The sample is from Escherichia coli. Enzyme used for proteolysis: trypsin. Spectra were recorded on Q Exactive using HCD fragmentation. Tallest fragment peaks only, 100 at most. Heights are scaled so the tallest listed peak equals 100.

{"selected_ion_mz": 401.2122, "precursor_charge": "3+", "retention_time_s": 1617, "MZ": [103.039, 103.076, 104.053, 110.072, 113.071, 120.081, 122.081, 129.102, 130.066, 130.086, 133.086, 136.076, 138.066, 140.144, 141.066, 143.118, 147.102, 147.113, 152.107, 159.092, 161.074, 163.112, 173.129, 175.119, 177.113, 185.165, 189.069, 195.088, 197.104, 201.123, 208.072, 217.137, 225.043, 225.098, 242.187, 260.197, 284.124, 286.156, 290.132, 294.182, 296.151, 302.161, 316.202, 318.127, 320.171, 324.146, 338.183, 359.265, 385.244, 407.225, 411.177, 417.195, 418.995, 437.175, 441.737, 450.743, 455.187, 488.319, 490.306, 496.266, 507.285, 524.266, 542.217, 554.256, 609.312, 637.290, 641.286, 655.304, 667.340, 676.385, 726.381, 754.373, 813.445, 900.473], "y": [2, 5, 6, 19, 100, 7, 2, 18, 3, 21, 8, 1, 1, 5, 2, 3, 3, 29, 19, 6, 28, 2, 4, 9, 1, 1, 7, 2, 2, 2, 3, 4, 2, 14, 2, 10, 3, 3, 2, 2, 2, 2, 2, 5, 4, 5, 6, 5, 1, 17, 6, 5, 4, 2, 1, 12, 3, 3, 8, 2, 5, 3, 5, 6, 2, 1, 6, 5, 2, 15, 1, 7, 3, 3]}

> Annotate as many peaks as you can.
147.11 [y1]; 260.20 [y2]; 359.27 [y3]; 490.31 [y4]; 676.39 [y5]; 813.45 [y6]; 407.23 [y6++]; 900.47 [y7]; 450.74 [y7++]; 507.29 [y8++]; 189.07 [b2]; 129.10 [y1-H2O]; 130.09 [y1-NH3]; 242.19 [y2-H2O]; 441.74 [y7-H2O++]; 161.07 [a2]; 320.17 [int. LSH-H2O]; 338.18 [int. LSH]; 411.18 [int. SHW]; 417.20 [int. WMV]; 455.19 [int. HWM]; 524.27 [int. LSHW]; 542.22 [int. SHWM]; 554.26 [int. HWMV]; 104.05 [imm(M)]; 110.07 [imm(H)]; 159.09 [imm(W)]

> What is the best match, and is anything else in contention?
- GMLSHWMVIK (99%)

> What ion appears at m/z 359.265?
m/z 359.265 = y3; the last 3 residues (VIK), charge 1+.

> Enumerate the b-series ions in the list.
b2.

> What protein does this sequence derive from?
Hydrogenase-2 large chain (hybC, P0ACE1), residues 480 to 489.